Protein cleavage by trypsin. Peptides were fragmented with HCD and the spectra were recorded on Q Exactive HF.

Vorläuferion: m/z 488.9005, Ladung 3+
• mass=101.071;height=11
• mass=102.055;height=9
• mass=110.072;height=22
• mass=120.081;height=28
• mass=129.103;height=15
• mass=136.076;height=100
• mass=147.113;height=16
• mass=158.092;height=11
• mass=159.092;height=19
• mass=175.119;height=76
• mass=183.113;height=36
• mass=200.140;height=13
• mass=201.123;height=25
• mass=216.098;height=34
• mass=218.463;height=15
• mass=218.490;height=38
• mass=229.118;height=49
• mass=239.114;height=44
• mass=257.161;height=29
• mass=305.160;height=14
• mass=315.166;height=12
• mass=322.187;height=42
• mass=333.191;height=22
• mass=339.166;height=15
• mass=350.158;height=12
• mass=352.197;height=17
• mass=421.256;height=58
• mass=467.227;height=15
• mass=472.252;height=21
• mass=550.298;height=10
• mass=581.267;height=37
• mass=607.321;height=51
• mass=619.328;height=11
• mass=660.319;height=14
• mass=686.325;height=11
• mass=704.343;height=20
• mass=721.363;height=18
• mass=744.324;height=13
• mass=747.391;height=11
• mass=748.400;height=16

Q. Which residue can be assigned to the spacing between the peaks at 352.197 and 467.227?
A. Peak-to-peak difference 115.030; matches aspartate (D), residue mass 115.027.

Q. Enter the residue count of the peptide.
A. Its length is 12 residues.

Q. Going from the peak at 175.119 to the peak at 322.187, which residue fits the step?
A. Observed 147.068, residue mass 147.068, matched to phenylalanine (F).

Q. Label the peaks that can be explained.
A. 102.055 E immonium, 110.072 H immonium, 120.081 F immonium, 136.076 Y immonium, 158.092 y1-NH3, 175.119 y1, 201.123 LD-CO internal, 229.118 LD internal, 239.114 b2, 305.160 y2-NH3, 322.187 y2, 352.197 b3, 421.256 y3, 467.227 b4, 550.298 y4, 581.267 b5, 607.321 y5, 721.363 y6, 744.324 b6

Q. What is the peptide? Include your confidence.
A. THLDNYNGEVFR - 99%

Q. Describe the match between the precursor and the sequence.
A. With a calculated m/z of 488.9004, the error comes to +0.2 ppm.

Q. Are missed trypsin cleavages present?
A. No site was missed.

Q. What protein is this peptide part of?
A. Large ribosomal subunit protein mL37 (mRpL37, Q9VGW9), residues 388 to 399.